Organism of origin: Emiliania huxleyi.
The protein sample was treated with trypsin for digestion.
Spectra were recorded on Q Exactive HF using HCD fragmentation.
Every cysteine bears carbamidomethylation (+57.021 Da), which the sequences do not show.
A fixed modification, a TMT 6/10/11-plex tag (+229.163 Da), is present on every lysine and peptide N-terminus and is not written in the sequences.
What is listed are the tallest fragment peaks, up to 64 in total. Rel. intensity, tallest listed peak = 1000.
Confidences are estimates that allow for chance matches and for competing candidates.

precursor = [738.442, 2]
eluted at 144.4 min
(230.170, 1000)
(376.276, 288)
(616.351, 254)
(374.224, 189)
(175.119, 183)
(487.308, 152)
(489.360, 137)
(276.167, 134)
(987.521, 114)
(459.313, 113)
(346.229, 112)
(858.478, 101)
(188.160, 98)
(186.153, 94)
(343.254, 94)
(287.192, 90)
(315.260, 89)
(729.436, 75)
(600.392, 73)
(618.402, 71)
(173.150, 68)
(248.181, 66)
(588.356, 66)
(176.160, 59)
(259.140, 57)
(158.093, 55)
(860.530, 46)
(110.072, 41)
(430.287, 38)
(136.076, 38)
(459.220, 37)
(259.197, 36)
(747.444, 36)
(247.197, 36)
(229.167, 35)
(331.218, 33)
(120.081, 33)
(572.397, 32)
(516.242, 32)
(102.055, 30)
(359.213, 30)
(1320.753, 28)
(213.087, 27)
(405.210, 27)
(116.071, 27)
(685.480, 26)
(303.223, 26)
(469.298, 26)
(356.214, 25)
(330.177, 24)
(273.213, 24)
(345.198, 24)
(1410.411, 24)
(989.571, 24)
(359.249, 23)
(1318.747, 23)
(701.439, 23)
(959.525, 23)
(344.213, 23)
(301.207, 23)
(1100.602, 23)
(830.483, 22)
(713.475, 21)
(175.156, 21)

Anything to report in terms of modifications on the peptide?
Nope.

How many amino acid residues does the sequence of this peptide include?
Peptide length = 9 residues.

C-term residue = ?
Lysine (K)

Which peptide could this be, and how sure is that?
GSIELEELK [firm, 99%]

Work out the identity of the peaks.
y1 376.276 | y2 489.360 | y3 618.402 | y4 747.444 | y5 860.530 | y6 989.571 | b1 287.192 | b2 374.224 | b3 487.308 | b4 616.351 | b5 729.436 | b6 858.478 | b7 987.521 | b8 1100.602 | y1-NH3 359.249 | y3-H2O 600.392 | b2-H2O 356.214 | b3-H2O 469.298 | a1 259.197 | a2 346.229 | a3 459.313 | a4 588.356 | a5 701.439 | a6 830.483 | a7 959.525 | imm(E) 102.055 | cleaved tag 230.170

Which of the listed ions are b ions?
b1, b2, b3, b4, b5, b6, b7 and b8.

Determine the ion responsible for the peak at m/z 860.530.
m/z 860.530 corresponds to y5, i.e. the last 5 residues (LEELK), charge 1+.

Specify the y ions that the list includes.
y1, y2, y3, y4, y5 and y6.

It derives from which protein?
inorganic diphosphatase (EMIHUDRAFT_415968, R1E732), residues 168 to 176; it is shared, with other genes numbering 1.